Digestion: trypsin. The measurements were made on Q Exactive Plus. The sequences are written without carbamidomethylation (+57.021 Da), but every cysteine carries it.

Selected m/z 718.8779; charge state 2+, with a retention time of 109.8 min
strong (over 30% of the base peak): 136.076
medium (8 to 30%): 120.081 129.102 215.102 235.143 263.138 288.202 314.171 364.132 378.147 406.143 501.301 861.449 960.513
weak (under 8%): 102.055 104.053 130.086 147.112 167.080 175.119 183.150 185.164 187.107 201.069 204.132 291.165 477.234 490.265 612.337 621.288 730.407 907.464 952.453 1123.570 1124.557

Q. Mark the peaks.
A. 104.053 [immonium M] | 129.102 [y(1)-H2O] | 130.086 [y(1)-NH3] | 136.076 [immonium Y] | 147.112 [y(1)] | 187.107 [a(2)] | 204.132 [y(2)] | 215.102 [b(2)] | 235.143 [internal-VY-CO] | 263.138 [internal-VY] | 291.165 [y(3)] | 314.171 [b(3)] | 477.234 [b(4)] | 501.301 [y(5)] | 612.337 [y(6)-NH3] | 730.407 [y(7)] | 861.449 [y(8)] | 960.513 [y(9)] | 1123.570 [y(10)]

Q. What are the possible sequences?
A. VDVYVMTQPLSGK
Chance of being right: 99%
Close rivals: none in contention

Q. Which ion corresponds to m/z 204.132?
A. m/z 204.132 is identified as y(2), representing the last 2 residues (GK), charge 1+.

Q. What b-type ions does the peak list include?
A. b2, b3 and b4.

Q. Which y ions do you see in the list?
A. y1, y2, y3, y5, y7, y8, y9 and y10.

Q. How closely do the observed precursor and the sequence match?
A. The calculated value is m/z 718.8763, and the resulting error is +2.2 ppm.